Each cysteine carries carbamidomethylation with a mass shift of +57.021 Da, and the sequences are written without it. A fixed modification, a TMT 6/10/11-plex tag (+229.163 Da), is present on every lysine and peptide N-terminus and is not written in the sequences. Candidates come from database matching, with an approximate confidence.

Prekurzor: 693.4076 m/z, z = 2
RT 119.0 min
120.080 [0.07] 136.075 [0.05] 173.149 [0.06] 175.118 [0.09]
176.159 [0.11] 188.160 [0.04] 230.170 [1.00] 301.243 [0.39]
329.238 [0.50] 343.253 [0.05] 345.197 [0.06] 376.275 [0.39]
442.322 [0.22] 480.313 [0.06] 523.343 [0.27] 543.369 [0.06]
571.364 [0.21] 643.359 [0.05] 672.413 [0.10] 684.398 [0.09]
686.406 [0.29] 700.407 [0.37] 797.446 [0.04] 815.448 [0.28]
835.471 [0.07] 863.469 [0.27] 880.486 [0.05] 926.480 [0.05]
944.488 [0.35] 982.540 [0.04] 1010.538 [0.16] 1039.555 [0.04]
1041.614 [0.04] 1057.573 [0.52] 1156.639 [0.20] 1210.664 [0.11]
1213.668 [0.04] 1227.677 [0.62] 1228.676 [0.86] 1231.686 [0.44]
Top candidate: VIEEYFK (prob. 99%)
Formula: C61[13C]8H106N10[15N]2O17
Calculated monoisotopic mass: 1384.8008 Da
Precursor error: -0.1 ppm
Intensity explained: 67%
Bonds covered: 6 of 6
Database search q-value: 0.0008
Residues the ladder does not order: none
Interpreted peaks: 120.080 -> Imm-F | 136.075 -> Imm-Y | 230.170 -> whole tag | 301.243 -> a1 | 329.238 -> b1 | 376.275 -> y1 | 442.322 -> b2 | 523.343 -> y2 | 543.369 -> a3 | 571.364 -> b3 | 672.413 -> a4 | 684.398 -> precursor-H2O^2 | 686.406 -> y3 | 700.407 -> b4 | 815.448 -> y4 | 835.471 -> a5 | 863.469 -> b5 | 926.480 -> y5-H2O | 944.488 -> y5 | 982.540 -> a6 | 1010.538 -> b6 | 1039.555 -> y6-H2O | 1057.573 -> y6

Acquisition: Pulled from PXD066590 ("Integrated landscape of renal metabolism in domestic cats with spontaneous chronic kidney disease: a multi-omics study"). Species of origin: Felis catus. Experimental condition: material: kidney cortex. The digesting enzyme was trypsin. Source instrument: Orbitrap Fusion Lumos.